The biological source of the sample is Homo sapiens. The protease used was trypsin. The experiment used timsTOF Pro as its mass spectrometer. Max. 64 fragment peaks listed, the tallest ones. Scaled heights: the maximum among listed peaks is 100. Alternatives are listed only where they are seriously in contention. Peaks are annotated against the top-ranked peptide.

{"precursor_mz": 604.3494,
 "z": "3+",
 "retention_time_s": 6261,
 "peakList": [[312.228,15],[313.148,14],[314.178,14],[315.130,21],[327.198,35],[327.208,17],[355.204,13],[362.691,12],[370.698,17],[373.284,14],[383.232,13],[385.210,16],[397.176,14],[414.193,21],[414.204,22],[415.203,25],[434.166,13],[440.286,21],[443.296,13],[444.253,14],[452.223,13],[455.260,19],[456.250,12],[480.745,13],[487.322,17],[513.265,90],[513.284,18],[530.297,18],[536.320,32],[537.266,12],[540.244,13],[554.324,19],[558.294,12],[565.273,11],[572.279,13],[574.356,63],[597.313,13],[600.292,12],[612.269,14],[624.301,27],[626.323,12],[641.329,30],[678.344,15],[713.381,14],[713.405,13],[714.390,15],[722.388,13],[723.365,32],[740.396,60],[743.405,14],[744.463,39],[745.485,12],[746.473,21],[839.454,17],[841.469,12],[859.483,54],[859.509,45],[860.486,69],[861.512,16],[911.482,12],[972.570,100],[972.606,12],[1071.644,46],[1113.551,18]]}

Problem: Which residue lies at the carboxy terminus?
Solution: K, lysine.

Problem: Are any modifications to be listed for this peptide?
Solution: No, there is none to report.

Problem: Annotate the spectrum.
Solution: {"y3 +ILK": 373.284, "y4 +N": 487.322, "y5 +S": 574.356, "y7 +GL": 744.463, "y8 +D": 859.483, "y9 +L": 972.570, "y10 +V": 1071.644, "y10^2+": 536.320, "b3 +DAQ": 315.130, "b4 +V": 414.193, "b5 +V": 513.265, "b6 +Q": 641.329, "b7 +V": 740.396, "b8 +V": 839.454, "y8-H2O": 841.469, "b4-NH3": 397.176, "b6-NH3": 624.301, "b7-H2O": 722.388, "b7-NH3": 723.365, "internal VVL": 312.228, "internal VLDG": 385.210, "internal QVVL": 440.286, "internal QVVQ": 455.260}

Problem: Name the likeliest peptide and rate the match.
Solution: DAQVVQVVLDGLSNILK
Reliability: 0.99

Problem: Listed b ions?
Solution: b3, b4, b5, b6, b7 and b8.

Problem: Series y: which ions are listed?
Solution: y3, y4, y5, y7, y8, y9 and y10.

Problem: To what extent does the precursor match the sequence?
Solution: Expected m/z 604.3473; deviation +3.5 ppm.